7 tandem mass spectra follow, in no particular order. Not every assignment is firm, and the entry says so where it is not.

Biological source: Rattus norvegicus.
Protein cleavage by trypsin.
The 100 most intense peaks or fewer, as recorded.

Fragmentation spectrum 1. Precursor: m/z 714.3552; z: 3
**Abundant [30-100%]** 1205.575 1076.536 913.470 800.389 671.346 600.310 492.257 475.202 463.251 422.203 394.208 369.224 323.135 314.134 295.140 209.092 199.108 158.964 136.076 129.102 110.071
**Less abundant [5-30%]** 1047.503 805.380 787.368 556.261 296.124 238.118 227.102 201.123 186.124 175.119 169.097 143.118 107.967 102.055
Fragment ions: 463.25 [y5], 600.31 [y6 +H], 671.35 [y7 +A], 800.39 [y8 +E], 913.47 [y9 +I], 1076.54 [y10 +Y], 1205.58 [y11 +E], 129.10 [y1-H2O], 209.09 [b2-NH3], 323.14 [b4-NH3], 422.20 [b5-NH3], 492.26 [b6-H2O], 805.38 [b9-H2O], 1047.50 [b11-H2O], 169.10 [internal-AP], 199.11 [internal-PE-CO], 201.12 [internal-SL], 227.10 [internal-PE], 296.12 [internal-PES-H2O], 314.13 [internal-PES], 556.26 [internal-PESLE], 102.06 [imm E], 110.07 [imm H], 136.08 [imm Y]
Rank 1: QPGGVAPESLEYIEAHGTGTK
Assignment confidence: 0.90
Elemental formula: C93H145N25O33
Calculated monoisotopic mass: 2140.0437 Da
Error: +0.1 ppm
Intensity explained: 72%

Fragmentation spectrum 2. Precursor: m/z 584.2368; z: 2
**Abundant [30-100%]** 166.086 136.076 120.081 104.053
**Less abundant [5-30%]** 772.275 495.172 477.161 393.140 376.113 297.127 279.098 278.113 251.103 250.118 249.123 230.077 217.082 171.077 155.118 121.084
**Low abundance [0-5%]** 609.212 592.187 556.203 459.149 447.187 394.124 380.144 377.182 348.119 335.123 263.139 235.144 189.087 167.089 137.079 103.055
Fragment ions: 166.09 [y1 +F], 297.13 [y2 +M], 217.08 [b2 +TD], 380.14 [b3 +Y], 495.17 [b4 +D], 609.21 [b5 +N], 772.28 [b6 +Y], 477.16 [b4-H2O], 592.19 [b5-NH3], 189.09 [a2], 230.08 [internal-DN], 235.14 [internal-YV-CO], 250.12 [internal-NY-CO], 251.10 [internal-DY-CO], 263.14 [internal-YV], 278.11 [internal-NY], 279.10 [internal-DY], 377.18 [internal-NYV], 393.14 [internal-YDN], 394.12 [internal-DYD], 556.20 [internal-YDNY], 104.05 [imm M], 120.08 [imm F], 136.08 [imm Y], 121.08 [imm F iso1], 137.08 [imm Y iso1], 167.09 [y1 iso1]
Rank 1: TDYDNYVMF
Assignment confidence: 0.99
Elemental formula: C53H70N10O18S
Calculated monoisotopic mass: 1166.4590 Da
Error: +0.0 ppm
Intensity explained: 91%

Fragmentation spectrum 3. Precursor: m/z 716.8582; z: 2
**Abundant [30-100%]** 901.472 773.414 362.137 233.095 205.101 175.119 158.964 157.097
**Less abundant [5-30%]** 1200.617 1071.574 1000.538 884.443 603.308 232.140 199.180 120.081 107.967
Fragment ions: 175.12 [y1 +R], 232.14 [y2 +G], 603.31 [y5 +LEQ[Deamidated]], 773.41 [y7 +GL], 901.47 [y8 +Q], 1000.54 [y9 +V], 1071.57 [y10 +A], 1200.62 [y11 +E], 233.10 [b2 +TM], 362.14 [b3 +E], 884.44 [y8-NH3], 205.10 [a2]
Rank 1: TMEAVQGLLEQ[Deamidated]GR
Assignment confidence: 0.95
Elemental formula: C59H101N17O22S
Calculated monoisotopic mass: 1431.7028 Da
Error: -0.7 ppm
Intensity explained: 73%

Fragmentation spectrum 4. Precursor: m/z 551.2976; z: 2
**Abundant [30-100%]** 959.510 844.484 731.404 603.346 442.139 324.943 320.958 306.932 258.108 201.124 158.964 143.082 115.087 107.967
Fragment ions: 603.35 [y5], 731.40 [y6 +Q], 844.48 [y7 +L], 959.51 [y8 +D], 143.08 [b2 +AA], 258.11 [b3 +D], 115.09 [a2], 201.12 [internal-VT]
Rank 1: AADLQVQ[Deamidated]VTR
Assignment confidence: 0.65
Close rivals: AADLDAEIRK (0.15); none of these (0.20)

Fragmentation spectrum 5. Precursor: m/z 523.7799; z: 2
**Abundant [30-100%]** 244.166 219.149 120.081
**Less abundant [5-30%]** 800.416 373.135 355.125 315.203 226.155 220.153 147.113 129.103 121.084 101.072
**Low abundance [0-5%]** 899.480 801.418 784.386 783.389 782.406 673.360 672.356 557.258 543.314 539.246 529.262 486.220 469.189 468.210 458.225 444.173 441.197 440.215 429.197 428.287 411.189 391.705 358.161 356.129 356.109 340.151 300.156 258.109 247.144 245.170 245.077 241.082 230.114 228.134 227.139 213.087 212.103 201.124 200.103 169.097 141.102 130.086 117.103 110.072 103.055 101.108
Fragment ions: 147.11 [y1 +K], 244.17 [y2 +P], 315.20 [y3 +A], 428.29 [y4 +L], 543.31 [y5 +N[Deamidated]], 672.36 [y6 +E], 800.42 [y7 +Q], 899.48 [y8 +V], 247.14 [b2 +FV], 129.10 [y1-H2O], 130.09 [y1-NH3], 226.16 [y2-H2O], 227.14 [y2-NH3], 782.41 [y7-H2O], 783.39 [y7-NH3], 391.71 [y7-H2O(2+)], 219.15 [a2], 141.10 [internal-AP-CO], 169.10 [internal-AP], 228.13 [internal-VQ], 230.11 [internal-QE-CO], 245.08 [internal-EN[Deamidated]], 258.11 [internal-QE], 300.16 [internal-N[Deamidated]LA], 340.15 [internal-EN[Deamidated]L-H2O], 355.13 [internal-QEN[Deamidated]-H2O], 358.16 [internal-EN[Deamidated]L], 373.14 [internal-QEN[Deamidated]], 429.20 [internal-EN[Deamidated]LA], 486.22 [internal-QEN[Deamidated]L], 101.07 [imm Q], 101.11 [imm K], 120.08 [imm F], 121.08 [imm F iso1], 220.15 [a2 iso1], 245.17 [y2 iso1], 356.13 [internal-QEN[Deamidated]-H2O iso1], 673.36 [y6 iso1], 784.39 [y7-NH3 iso1], 801.42 [y7 iso1]
Rank 1: FVQEN[Deamidated]LAPK
Assignment confidence: 0.99
Elemental formula: C48H75N11O15
Calculated monoisotopic mass: 1045.5444 Da
Error: +0.8 ppm
Intensity explained: 88%

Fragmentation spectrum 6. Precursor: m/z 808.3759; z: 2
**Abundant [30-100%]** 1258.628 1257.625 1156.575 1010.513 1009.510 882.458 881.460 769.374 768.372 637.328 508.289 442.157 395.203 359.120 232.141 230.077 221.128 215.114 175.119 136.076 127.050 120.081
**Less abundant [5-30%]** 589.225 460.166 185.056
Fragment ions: 175.12 [y1 +R], 232.14 [y2 +G], 395.20 [y3 +Y], 508.29 [y4 +L], 637.33 [y5 +E], 768.37 [y6 +M], 881.46 [y7 +L], 1009.51 [y8 +Q], 1156.58 [y9 +F], 1257.63 [y10 +T], 230.08 [b2 +[Carbamidomethyl]-DG], 359.12 [b3 +E], 460.17 [b4 +T], 215.11 [y2-NH3], 442.16 [b4-H2O], 589.23 [b5-H2O], 120.08 [imm F], 136.08 [imm Y], 769.37 [y6 iso1], 882.46 [y7 iso1], 1010.51 [y8 iso1], 1258.63 [y10 iso1]
Rank 1: [Carbamidomethyl]-DGETFQLMELYGR
Assignment confidence: 0.75
Close rivals: none of these (0.25)

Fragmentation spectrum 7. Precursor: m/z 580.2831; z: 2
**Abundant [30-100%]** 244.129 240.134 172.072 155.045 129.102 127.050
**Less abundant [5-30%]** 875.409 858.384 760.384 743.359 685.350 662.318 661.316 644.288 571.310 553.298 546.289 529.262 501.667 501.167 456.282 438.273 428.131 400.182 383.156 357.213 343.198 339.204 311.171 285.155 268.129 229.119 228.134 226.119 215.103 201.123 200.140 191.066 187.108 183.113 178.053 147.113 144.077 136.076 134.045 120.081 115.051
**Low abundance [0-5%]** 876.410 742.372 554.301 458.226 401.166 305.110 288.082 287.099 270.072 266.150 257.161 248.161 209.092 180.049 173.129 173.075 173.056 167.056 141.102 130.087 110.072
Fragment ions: 134.05 [y1 +D], 191.07 [y2 +G], 305.11 [y3 +N], 546.29 [y5 +KL], 661.32 [y6 +D], 760.38 [y7 +V], 875.41 [y8 +D], 172.07 [b2 +GN], 285.16 [b3 +L], 400.18 [b4 +D], 742.37 [b7 +VDK], 173.06 [y2-H2O], 287.10 [y3-H2O], 288.08 [y3-NH3], 401.17 [y4-NH3], 529.26 [y5-NH3], 644.29 [y6-NH3], 743.36 [y7-NH3], 858.38 [y8-NH3], 155.05 [b2-NH3], 268.13 [b3-NH3], 383.16 [b4-NH3], 144.08 [a2], 257.16 [a3], 187.11 [internal-DV-CO], 200.14 [internal-NL-CO], 201.12 [internal-LD-CO], 215.10 [internal-DV], 228.13 [internal-NL], 229.12 [internal-LD], 244.13 [internal-DK], 343.20 [internal-VDK], 357.21 [internal-DKL], 456.28 [internal-VDKL], 458.23 [internal-DVDK], 173.08 [b2 iso1], 662.32 [y6 iso1], 876.41 [y8 iso1]
Rank 1: GNLDVDKLNGD
Assignment confidence: 0.99
Elemental formula: C47H78N14O20
Calculated monoisotopic mass: 1158.5517 Da
Error: -0.0 ppm
Intensity explained: 55%